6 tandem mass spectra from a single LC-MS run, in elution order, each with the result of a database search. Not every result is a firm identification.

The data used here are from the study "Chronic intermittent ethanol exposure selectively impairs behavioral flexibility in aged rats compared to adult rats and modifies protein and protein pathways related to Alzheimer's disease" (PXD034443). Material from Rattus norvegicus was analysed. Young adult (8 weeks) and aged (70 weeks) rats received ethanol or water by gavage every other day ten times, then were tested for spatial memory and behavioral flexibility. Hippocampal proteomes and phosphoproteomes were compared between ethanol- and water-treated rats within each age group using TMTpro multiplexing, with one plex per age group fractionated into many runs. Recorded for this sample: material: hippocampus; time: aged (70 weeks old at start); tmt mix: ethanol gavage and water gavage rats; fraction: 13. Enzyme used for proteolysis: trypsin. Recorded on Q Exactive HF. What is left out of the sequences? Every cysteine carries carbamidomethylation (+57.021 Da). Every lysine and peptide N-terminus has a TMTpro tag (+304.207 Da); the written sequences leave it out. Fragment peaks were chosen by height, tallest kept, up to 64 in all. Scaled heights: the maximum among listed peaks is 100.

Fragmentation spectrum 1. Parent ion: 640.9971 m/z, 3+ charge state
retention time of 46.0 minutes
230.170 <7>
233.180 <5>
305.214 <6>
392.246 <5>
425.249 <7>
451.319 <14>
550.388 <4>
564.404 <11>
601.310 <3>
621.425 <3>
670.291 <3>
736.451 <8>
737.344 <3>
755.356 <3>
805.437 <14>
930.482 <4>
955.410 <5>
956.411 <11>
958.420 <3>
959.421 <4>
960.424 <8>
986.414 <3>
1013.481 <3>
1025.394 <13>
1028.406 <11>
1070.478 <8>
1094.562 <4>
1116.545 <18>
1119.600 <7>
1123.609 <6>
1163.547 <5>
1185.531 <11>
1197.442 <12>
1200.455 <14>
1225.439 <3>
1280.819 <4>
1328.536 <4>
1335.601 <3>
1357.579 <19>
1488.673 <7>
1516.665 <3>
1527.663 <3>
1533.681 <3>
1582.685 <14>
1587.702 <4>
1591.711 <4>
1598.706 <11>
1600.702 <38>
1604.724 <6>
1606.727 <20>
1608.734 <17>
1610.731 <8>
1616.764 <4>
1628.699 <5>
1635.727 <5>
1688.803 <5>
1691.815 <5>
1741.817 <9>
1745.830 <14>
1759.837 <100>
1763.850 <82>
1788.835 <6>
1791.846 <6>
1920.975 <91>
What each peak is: 1920.975 [parent], 1357.579 [b11], 1116.545 [y8], 805.437 [b5], 451.319 [y1], 1185.531 [b9], 564.404 [y2], 736.451 [y4], 305.214 [whole tag], 392.246 [b1], 930.482 [y6]
Shortlist:
1) SIQGDGEGDGDLK with a sodium ion in place of a proton (+21.982 Da) (unlocalised)	40%
2) something else	60%

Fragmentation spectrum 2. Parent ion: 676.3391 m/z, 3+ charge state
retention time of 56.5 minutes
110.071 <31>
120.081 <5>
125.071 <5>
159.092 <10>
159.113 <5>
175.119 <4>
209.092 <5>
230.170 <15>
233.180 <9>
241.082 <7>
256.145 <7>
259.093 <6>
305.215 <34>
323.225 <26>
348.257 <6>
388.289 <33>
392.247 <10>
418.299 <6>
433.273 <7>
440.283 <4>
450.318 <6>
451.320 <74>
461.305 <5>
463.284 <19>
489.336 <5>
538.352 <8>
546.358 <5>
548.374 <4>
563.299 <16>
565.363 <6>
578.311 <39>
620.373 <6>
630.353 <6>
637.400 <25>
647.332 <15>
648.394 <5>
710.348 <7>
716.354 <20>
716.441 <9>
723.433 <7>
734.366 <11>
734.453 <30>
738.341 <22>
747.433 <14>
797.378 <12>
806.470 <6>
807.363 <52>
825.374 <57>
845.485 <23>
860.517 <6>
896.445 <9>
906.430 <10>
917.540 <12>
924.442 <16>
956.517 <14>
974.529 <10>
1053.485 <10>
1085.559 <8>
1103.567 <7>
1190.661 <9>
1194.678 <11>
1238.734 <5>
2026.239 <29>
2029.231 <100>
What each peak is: 451.320 [y1], 825.374 [b5], 807.363 [b5-H2O], 578.311 [b3], 305.215 [whole tag], 734.453 [y3], 637.400 [y2], 845.485 [y4], 738.341 [b4], 716.354 [y9-H2O++], 463.284 [b2], 924.442 [b6], 956.517 [y5-H2O], 797.378 [a5], 392.247 [b1], 974.529 [y5], 1053.485 [b7], 906.430 [b6-H2O], 159.092 [imm(W)], 716.441 [y3-H2O], 896.445 [a6], 1085.559 [y6-H2O], 1103.567 [y6], 241.082 [internal EE[-18.0106]], 710.348 [a4], 259.093 [internal EE], 620.373 [y2-NH3], 209.092 [internal E[-18.0106]P]
Shortlist:
1) SADCSVEEE[-18.0106]PWK	65%
2) SADCSVEE[-18.0106]EPWK	25%

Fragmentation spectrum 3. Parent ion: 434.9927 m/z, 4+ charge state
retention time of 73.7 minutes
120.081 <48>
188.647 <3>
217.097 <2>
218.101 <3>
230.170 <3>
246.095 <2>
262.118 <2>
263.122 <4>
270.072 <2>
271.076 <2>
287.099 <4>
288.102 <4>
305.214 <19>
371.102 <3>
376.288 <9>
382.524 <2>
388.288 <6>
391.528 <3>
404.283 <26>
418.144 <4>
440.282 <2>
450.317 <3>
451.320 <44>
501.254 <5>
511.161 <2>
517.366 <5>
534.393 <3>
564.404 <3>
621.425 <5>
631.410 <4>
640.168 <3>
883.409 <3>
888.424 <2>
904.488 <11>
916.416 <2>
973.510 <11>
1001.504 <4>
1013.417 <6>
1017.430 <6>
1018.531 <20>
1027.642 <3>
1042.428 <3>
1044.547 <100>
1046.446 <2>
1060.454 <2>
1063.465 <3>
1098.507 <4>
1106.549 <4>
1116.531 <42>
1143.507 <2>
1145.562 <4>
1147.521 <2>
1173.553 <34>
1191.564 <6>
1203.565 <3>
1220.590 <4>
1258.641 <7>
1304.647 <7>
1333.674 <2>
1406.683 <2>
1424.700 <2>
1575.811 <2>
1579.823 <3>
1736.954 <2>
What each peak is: 120.081 [imm(F)], 451.320 [y1], 1116.531 [b7], 1173.553 [b8], 404.283 [b1], 305.214 [whole tag], 376.288 [a1], 621.425 [y3], 517.366 [b2], 1220.590 [y8], 1145.562 [a8], 1106.549 [y7], 631.410 [b3], 564.404 [y2], 1203.565 [y8-NH3], 262.118 [internal FN], 1736.954 [parent], 1333.674 [y9]
Shortlist:
1) VINAFNDGLK with a calcium ion in place of two protons (+37.947 Da) (unlocalised)	90%

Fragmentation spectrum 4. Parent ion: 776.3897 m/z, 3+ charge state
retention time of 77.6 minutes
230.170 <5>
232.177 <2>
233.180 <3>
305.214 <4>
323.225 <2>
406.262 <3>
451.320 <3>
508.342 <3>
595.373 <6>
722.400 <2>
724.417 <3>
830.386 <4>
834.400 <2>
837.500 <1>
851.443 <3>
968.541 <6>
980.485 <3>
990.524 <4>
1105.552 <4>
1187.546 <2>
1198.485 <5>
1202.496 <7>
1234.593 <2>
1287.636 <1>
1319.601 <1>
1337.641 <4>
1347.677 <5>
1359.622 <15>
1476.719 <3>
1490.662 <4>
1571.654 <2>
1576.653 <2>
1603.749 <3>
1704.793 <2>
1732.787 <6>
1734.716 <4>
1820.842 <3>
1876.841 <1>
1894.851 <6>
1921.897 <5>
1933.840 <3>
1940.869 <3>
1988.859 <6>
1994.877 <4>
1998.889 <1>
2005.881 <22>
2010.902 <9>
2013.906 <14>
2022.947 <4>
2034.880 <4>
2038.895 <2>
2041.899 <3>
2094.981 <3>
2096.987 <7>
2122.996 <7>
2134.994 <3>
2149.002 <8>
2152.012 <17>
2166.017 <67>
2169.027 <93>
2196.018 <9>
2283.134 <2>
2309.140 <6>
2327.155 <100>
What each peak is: 2327.155 [parent], 1359.622 [b9], 595.373 [y3], 1732.787 [b12], 968.541 [y6], 1347.677 [y9], 1921.897 [y14], 305.214 [whole tag], 1105.552 [y7], 1490.662 [b10], 1476.719 [y10], 451.320 [y1], 724.417 [y4], 980.485 [b6], 406.262 [b1], 851.443 [b5], 1820.842 [y13], 1603.749 [b11], 508.342 [y2], 1234.593 [y8], 722.400 [b4], 1704.793 [a12], 837.500 [y5], 1876.841 [b14]
Shortlist:
1) TTTNEELEDMLESGK with a sodium ion in place of a proton (+21.982 Da); the site is not settled	90%
From protein: Syntaxin-1B (Stx1b, P61265); Protein positions: 158-172; Organism: Rattus norvegicus

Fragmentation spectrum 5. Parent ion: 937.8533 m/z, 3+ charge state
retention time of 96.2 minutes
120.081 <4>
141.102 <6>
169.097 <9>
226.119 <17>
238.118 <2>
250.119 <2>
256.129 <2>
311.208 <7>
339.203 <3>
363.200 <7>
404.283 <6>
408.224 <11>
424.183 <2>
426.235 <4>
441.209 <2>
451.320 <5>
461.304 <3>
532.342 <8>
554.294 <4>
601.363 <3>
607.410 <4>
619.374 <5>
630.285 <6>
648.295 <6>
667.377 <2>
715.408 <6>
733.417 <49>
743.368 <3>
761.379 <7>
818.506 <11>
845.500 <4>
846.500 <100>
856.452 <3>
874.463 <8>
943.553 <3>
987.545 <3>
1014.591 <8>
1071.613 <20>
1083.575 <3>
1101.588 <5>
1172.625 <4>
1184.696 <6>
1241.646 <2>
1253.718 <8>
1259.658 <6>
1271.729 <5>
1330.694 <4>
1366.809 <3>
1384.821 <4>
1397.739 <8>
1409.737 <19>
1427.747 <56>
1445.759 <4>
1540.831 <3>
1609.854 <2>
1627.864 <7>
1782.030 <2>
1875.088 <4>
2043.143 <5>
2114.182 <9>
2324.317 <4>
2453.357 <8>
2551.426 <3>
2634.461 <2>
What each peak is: 846.500 [b6], 1427.747 [y14], 733.417 [b5], 1071.613 [b9], 1409.737 [y14-H2O], 226.119 [internal PAG], 818.506 [a6], 169.097 [internal PA], 1253.718 [b11-H2O], 1014.591 [b8], 532.342 [b3], 874.463 [y8], 761.379 [y7], 363.200 [y3], 1627.864 [y16], 141.102 [internal PA-CO], 648.295 [y6], 1259.658 [y12], 630.285 [y6-H2O], 715.408 [b5-H2O], 404.283 [b1], 1184.696 [b10], 619.374 [b4], 1271.729 [b11], 1101.588 [y10], 554.294 [internal PASANL], 1172.625 [y11], 1384.821 [b12], 1330.694 [y13], 426.235 [internal PAGIS], 943.553 [b7], 339.203 [internal LPAG], 1540.831 [y15], 856.452 [y8-H2O], 601.363 [b4-H2O], 1366.809 [b12-H2O], 743.368 [y7-H2O], 461.304 [b2], 1083.575 [y10-H2O], 987.545 [y9], 256.129 [internal PAS], 1609.854 [y16-H2O], 238.118 [internal PAS-H2O], 1241.646 [y12-H2O], 441.209 [internal PASAN]
Shortlist:
1) VGASNLPAGISLPASANLLLST[-18.0106]DSTR	35%
2) VGASNLPAGISLPASANLLLS[-18.0106]TDSTR	25%
3) VGASNLPAGISLPASANLLLSTD[-18.0106]STR	25%
From protein: Amino acid transporter heavy chain SLC3A2 (Slc3a2, Q794F9); Protein positions: 472-497; Organism: Rattus norvegicus

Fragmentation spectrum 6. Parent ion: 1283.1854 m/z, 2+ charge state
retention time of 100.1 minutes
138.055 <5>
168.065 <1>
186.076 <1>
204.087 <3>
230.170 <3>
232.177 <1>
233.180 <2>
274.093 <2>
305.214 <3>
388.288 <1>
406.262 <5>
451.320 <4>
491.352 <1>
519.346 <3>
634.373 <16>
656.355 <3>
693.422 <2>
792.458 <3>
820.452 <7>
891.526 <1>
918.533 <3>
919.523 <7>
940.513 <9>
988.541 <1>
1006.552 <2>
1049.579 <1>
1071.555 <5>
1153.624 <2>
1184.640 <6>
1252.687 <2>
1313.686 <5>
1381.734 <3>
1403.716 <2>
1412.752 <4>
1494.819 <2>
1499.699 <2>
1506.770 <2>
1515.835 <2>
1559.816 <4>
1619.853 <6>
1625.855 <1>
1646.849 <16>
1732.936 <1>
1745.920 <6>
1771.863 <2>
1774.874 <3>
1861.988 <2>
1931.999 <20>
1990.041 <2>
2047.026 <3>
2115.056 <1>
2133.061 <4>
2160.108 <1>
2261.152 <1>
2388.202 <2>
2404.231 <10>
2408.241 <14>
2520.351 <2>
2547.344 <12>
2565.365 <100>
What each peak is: -
Shortlist: unknown